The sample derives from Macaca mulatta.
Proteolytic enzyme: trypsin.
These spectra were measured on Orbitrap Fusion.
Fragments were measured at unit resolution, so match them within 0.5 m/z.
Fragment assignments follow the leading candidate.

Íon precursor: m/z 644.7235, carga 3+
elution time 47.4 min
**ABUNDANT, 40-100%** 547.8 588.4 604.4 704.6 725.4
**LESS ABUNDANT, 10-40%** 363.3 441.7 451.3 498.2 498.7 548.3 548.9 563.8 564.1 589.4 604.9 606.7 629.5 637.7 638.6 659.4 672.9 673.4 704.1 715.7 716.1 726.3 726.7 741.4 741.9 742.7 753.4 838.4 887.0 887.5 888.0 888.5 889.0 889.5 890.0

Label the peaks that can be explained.
451.3 y1, 588.4 y2, 725.4 y3, 363.3 y3^2, 838.4 y4, 441.7 b5^2, 498.2 b6^2, 547.8 b7^2, 604.4 b8^2, 672.9 b9^2, 741.9 b10^2, 589.4 y2 M+1, 726.3 y3 M+1

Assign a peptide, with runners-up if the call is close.
(+304.21)-GHFHVIVIHHK(+304.21) (0.99)

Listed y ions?
y1, y2, y3 and y4.